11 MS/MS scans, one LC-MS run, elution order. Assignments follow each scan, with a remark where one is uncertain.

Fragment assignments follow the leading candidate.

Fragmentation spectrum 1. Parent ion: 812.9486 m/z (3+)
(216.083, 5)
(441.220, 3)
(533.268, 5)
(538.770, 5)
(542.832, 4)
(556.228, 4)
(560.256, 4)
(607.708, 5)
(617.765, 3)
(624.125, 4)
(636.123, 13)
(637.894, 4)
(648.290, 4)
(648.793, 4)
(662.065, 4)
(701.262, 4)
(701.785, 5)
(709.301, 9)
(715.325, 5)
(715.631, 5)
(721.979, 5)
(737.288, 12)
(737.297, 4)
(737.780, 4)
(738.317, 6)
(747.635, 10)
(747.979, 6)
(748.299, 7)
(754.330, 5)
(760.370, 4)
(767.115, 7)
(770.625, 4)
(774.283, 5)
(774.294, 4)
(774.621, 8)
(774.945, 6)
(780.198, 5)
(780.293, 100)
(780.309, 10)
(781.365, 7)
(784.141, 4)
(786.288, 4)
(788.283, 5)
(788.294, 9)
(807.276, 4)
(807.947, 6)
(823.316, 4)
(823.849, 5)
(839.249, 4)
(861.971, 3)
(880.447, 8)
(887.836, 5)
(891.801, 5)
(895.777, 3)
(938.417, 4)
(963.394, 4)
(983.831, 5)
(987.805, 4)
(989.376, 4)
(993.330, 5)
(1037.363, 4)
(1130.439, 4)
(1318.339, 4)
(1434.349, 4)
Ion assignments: y5 533.268; y6 +D 648.290; y10++ 560.256; y11++ +D 617.765; y12++ +S(ph) 701.262; y18++ 993.330; b11 1318.339; y14-H3PO4++ 738.317; b4-H3PO4 441.220; b8-H3PO4 823.316; b17-NH3++ 987.805; p-H3PO4+++ 780.293; p-NH3+++ 807.276
Best candidate: RQS(ph)SSS(ph)AGDS(ph)DGEREDSAAER
Probability correct: 0.20
Alternative assignments: RQS(ph)SS(ph)SAGDS(ph)DGEREDSAAER [0.20]; RQSS(ph)S(ph)SAGDS(ph)DGEREDSAAER [0.15]; RQSS(ph)SS(ph)AGDS(ph)DGEREDSAAER [0.15]
Positional isomers that this scan does not fully resolve.
Precursor neutral mass: 2435.824 Da

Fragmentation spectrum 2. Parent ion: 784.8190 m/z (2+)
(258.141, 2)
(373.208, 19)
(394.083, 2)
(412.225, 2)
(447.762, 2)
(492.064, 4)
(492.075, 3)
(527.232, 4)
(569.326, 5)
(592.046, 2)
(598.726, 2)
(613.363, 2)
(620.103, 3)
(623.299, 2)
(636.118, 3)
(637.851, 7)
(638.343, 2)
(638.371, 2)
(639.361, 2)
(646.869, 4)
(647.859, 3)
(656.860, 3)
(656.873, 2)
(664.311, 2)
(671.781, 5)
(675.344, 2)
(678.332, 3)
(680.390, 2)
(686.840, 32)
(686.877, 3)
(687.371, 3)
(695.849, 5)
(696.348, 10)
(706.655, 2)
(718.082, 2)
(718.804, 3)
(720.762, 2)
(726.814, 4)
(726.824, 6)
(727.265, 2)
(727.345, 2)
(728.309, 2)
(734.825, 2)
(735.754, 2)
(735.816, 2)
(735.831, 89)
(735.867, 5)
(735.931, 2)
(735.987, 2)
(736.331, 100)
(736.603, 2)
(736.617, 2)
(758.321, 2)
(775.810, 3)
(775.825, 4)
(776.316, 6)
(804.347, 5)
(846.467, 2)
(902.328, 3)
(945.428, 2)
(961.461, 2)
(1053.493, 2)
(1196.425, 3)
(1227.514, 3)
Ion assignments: y3 +PEK 373.208; y5 +PV 569.326; y6 +S(ph) 736.331; b9 1196.425; b9++ 598.726; y2-H2O 258.141; y6-H3PO4 638.343; y8-H3PO4 961.461; y10-H3PO4 1227.514; b4-H3PO4 412.225; b7-H3PO4 902.328; p-H3PO4++ 735.831; p-H2O++ 775.810; p-NH3++ 776.316
Best candidate: SRS(ph)VS(ph)RS(ph)PVPEK
Probability correct: 0.30
Alternative assignments: S(ph)RSVS(ph)RS(ph)PVPEK [0.25]
Positional isomers that this scan does not fully resolve.
Precursor neutral mass: 1567.623 Da

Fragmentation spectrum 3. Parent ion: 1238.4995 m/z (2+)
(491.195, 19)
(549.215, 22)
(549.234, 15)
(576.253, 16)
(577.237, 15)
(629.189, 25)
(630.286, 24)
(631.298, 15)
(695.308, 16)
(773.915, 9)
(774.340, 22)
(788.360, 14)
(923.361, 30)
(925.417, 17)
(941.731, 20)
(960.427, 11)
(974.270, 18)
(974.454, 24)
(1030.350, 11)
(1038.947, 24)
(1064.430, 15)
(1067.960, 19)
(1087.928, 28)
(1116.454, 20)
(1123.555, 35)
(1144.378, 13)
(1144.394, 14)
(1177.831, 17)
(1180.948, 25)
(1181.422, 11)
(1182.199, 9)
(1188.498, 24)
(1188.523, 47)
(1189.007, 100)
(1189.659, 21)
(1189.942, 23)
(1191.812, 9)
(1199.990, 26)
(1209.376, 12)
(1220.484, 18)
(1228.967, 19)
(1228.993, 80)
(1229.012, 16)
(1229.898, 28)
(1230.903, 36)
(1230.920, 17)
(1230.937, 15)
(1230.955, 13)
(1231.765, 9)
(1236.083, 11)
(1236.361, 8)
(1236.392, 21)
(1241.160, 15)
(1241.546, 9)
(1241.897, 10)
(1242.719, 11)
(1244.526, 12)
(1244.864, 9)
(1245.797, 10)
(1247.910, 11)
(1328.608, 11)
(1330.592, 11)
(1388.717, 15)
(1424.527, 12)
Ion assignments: y5 549.234; y10 1030.350; y12 +GG 1144.394; y26++ 1087.928; y27++ +G 1116.454; b9 630.286; b11 +GT 788.360; b19 1330.592; y26-H3PO4++ 1038.947; y30-H2O++ 1199.990; p-H3PO4++ 1188.498; p-NH3++ 1228.993; p-H3PO4++ iso1 1189.007
Best candidate: GGGAGGSSVGTGGGGTGGVGGGAGS(ph)EDSGDR selected as M+2
Probability correct: 0.40
Alternative assignments: GGGAGGSSVGTGGGGTGGVGGGAGSEDS(ph)GDR selected as M+2 [0.20]
Positional isomers that this scan does not fully resolve.
Precursor neutral mass: 2474.984 Da (M+2 peak)

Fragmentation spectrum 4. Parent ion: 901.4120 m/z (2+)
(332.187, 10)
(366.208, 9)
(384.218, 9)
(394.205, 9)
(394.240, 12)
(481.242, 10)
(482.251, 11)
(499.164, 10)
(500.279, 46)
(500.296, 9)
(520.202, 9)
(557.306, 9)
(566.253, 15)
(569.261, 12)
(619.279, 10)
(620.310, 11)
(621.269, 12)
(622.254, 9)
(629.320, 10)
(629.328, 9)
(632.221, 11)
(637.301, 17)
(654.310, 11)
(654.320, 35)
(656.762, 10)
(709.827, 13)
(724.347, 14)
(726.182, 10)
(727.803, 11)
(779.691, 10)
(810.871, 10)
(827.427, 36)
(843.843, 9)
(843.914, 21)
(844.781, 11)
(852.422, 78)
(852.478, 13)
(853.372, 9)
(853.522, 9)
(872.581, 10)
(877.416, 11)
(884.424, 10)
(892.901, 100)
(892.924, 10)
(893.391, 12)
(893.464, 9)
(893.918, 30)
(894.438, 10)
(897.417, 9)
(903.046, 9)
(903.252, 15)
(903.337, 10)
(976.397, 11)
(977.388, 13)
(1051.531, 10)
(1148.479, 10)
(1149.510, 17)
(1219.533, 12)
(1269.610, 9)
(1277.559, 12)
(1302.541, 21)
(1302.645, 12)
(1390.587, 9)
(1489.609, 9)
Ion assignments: y3 +GQK 332.187; y5 +PA 500.279; y6 +E 629.328; y8 +PT 827.427; y11 +PGS(ph) 1148.479; y12 +A 1219.533; y14 +NG 1390.587; b7 654.320; b13 1302.541; y9-H2O 976.397; y9-NH3 977.388; b4-H2O 394.205; b6-NH3 566.253; b7-NH3 637.301; b10-H3PO4 877.416; p-H3PO4++ 852.422; p-NH3++ 892.901
Best candidate: PSQVNGAPGS(ph)PTEPAGQK
Probability correct: 0.85
Alternative assignments: none
Bonds covered: 7 of 17
Species: Homo sapiens
Precursor neutral mass: 1800.809 Da
Residues the ladder does not order: P1-V4, N5-G6, P8-S10, P11-T12, P14-A15, G16-K18

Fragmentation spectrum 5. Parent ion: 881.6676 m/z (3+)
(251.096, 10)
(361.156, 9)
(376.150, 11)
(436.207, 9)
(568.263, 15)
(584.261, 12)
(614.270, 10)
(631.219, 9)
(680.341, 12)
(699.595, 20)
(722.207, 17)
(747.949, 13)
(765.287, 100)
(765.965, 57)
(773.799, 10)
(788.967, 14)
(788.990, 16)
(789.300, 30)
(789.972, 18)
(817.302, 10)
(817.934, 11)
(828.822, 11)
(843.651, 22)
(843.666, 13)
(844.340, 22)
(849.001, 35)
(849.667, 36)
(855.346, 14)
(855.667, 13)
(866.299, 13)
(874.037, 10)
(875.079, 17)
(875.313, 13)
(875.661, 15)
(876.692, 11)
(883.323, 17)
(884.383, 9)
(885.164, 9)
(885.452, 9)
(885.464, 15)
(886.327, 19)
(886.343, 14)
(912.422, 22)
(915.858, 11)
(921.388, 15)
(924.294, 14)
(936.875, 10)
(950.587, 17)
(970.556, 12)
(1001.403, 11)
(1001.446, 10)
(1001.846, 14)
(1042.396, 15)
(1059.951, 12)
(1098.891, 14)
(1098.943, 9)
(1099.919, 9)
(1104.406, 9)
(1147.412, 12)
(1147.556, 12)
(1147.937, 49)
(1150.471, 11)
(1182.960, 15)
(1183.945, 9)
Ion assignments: none
Best candidate: none found
Precursor neutral mass: 2641.981 Da

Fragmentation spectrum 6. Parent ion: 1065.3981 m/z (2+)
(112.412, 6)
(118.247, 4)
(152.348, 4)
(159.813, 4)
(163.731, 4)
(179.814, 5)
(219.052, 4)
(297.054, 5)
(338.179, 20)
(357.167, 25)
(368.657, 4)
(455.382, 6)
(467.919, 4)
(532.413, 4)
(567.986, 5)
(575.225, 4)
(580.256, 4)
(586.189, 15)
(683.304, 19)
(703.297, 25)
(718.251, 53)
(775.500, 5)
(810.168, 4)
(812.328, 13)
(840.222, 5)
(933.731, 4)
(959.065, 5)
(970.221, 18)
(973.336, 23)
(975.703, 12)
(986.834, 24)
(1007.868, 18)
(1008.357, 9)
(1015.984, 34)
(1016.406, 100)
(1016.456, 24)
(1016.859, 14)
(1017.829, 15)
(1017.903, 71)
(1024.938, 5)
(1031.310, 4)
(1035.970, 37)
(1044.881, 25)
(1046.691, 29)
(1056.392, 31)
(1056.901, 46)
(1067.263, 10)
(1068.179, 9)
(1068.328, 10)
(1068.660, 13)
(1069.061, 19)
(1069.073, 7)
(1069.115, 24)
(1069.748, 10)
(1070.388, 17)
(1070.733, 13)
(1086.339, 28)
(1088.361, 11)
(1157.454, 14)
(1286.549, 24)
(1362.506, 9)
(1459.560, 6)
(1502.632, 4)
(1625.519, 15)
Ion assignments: y2 +YR 338.179; y5 +TED 683.304; y6 +E 812.328; y9 +DTE 1157.454; y13 1625.519; b8 973.336; b9 +D 1088.361; b6-H3PO4 703.297; p-H3PO4++ 1016.406; p-H2O++ 1056.392; p-NH3++ 1056.901
Best candidate: KFNDS(ph)EGDDTEETEDYR
Probability correct: 0.65
Alternative assignments: none
Precursor neutral mass: 2128.782 Da

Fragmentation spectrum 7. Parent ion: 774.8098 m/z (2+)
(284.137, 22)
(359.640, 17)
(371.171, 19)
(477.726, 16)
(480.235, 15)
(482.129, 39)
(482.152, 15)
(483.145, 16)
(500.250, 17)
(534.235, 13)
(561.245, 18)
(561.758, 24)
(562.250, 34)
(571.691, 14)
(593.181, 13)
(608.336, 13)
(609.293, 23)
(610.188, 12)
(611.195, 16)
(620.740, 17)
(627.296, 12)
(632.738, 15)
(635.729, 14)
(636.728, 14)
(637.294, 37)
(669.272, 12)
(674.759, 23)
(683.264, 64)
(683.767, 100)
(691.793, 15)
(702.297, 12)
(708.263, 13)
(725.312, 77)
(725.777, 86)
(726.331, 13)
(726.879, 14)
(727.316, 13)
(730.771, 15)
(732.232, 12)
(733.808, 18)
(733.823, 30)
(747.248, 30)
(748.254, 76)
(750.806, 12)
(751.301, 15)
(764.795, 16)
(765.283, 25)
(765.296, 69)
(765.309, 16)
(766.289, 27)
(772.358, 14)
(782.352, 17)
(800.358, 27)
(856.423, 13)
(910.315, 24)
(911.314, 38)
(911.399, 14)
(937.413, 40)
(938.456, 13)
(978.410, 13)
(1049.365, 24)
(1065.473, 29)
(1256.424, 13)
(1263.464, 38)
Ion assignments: none
Best candidate: no peptide assigned
Precursor neutral mass: 1547.605 Da

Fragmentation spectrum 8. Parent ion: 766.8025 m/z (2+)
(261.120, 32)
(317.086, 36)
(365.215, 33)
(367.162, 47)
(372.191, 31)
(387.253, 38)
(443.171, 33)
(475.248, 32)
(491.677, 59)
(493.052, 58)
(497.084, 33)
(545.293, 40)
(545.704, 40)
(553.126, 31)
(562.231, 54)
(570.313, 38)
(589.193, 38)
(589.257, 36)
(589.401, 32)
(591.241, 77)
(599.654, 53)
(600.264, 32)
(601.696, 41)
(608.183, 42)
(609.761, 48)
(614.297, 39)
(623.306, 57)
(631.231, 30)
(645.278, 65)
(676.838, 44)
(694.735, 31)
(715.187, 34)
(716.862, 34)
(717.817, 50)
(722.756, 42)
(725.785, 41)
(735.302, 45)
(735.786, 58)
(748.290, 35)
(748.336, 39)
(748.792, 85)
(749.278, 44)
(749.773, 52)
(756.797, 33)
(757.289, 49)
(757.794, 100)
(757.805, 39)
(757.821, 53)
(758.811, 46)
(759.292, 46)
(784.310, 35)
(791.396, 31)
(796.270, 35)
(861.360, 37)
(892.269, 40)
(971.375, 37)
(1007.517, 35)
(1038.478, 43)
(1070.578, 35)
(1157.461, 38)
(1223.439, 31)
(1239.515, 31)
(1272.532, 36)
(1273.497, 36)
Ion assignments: y7 971.375; y8 +W 1157.461; b2 +PY 261.120; b4 +DW 562.231; b9 1223.439; b5-H2O 645.278; p-H3PO4++ 717.817; p-H2O++ 757.794
Best candidate: PYDWTY(ph)TTDYK
Probability correct: 0.50
Alternative assignments: none
Precursor neutral mass: 1531.590 Da

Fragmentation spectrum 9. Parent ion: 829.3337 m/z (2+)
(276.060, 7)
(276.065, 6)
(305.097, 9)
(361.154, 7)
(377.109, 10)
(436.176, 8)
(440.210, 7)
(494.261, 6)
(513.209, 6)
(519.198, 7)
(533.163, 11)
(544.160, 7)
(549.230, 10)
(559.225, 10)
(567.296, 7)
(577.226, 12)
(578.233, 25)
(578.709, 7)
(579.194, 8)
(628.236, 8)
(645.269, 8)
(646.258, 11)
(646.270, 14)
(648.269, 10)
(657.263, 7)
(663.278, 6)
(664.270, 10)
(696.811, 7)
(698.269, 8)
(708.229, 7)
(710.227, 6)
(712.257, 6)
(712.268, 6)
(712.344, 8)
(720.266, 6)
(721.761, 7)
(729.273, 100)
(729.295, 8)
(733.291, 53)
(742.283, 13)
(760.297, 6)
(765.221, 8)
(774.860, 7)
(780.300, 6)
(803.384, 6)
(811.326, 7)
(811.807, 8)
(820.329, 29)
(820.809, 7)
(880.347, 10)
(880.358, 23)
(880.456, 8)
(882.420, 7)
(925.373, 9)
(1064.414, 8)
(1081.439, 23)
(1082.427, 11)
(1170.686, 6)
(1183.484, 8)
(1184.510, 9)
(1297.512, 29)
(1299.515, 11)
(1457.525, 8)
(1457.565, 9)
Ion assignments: y4 646.258; y5 +S 733.291; y6 +F 880.358; y8 +SN 1081.439; y10 +DT 1297.512; y11 +C(cam) 1457.525; y11++ 729.273; b3 +SIC(cam) 361.154; b5 +DT 577.226; b6 +S 664.270; b8 +NF 925.373; y8-NH3 1064.414; y11-H2O++ 720.266; b5-H2O 559.225; b7-H2O 760.297; a5 549.230; p-H2O++ 820.329; p-NH3++ 820.809; internal C(cam)D 276.065; internal C(cam)DT 377.109
Best candidate: SIC(cam)DTSNFSDY(ph)IR
Probability correct: 0.99
Alternative assignments: none
Bonds covered: 7 of 12
Species: Homo sapiens
Precursor neutral mass: 1656.653 Da
Peptide ends: one end was not made by the enzyme
Residues the ladder does not order: S1-I2, D4-T5, D10-R13

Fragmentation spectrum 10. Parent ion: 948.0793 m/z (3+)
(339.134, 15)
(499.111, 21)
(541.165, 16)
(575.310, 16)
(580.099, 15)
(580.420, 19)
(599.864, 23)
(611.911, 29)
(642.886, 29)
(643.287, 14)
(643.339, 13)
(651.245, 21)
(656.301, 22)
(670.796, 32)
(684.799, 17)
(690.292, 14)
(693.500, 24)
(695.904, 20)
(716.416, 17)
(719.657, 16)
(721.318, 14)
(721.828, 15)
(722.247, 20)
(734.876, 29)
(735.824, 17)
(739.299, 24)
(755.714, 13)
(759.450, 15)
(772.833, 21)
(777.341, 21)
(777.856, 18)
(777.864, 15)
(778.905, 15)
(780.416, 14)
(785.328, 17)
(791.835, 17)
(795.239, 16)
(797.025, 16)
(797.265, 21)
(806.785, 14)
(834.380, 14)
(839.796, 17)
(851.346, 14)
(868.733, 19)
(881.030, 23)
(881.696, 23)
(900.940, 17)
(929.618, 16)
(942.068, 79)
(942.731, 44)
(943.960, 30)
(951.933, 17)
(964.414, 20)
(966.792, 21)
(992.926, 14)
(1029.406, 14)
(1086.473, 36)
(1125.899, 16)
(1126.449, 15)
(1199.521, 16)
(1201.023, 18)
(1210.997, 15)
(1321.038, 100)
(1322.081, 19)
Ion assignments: y5 575.310; y11++ 670.796; y12++ +T 721.318; y13++ +L 777.864; y16++ +DEE 964.414; y20++ 1199.521; y21++ +Y(ph) 1321.038; y21+++ 881.030; b6 785.328; b8 +ED 1029.406; b4-NH3 541.165; p-NH3+++ 942.068
Best candidate: SIY(ph)NLNEDEELTHY(ph)GQSLADIEK selected as M+1
Probability correct: 0.70
Alternative assignments: none
Precursor neutral mass: 2841.216 Da (M+1 peak)

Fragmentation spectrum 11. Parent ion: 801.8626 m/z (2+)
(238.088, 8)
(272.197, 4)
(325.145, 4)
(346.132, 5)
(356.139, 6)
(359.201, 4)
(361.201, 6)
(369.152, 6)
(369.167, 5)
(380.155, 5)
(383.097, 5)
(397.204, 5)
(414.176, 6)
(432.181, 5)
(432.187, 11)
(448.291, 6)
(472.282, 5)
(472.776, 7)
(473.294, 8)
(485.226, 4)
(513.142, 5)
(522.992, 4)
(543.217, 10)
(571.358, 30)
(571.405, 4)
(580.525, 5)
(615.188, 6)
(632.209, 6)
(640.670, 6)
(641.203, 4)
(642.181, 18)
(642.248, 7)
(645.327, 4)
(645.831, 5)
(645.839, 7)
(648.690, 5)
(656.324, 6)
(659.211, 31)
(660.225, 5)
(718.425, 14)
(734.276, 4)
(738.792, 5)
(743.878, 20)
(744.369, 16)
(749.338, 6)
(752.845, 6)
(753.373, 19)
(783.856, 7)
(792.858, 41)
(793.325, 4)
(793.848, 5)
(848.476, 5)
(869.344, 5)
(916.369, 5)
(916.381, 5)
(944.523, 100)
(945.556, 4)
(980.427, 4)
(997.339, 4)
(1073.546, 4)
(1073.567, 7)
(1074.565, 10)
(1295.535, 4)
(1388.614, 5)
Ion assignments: y3 +SPR 359.201; y5 +VI 571.358; y6 +F 718.425; y8 +PE 944.523; y9 +E 1073.567; b3 +QSS(ph) 383.097; b5 +FE 659.211; y11-H3PO4++ 645.327; b4-H3PO4 432.187; b4-NH3 513.142; b5-H2O 641.203; b5-NH3 642.181; p-H2O++ 792.858; y11-H3PO4++ iso1 645.831
Best candidate: QSS(ph)FEPEFVISPR
Probability correct: 0.55
Alternative assignments: QS(ph)SFEPEFVISPR [0.40]
Positional isomers that this scan does not fully resolve.
Species: Homo sapiens
Precursor neutral mass: 1601.711 Da

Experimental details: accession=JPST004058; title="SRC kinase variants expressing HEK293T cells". Sampled organism(s): Homo sapiens. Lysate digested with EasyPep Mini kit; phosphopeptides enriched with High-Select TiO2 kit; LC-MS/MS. Experimental condition: strain: HEK293T; material: cell lysate; extract: TiO2 phosphopeptide enrichment. Proteins were digested with trypsin.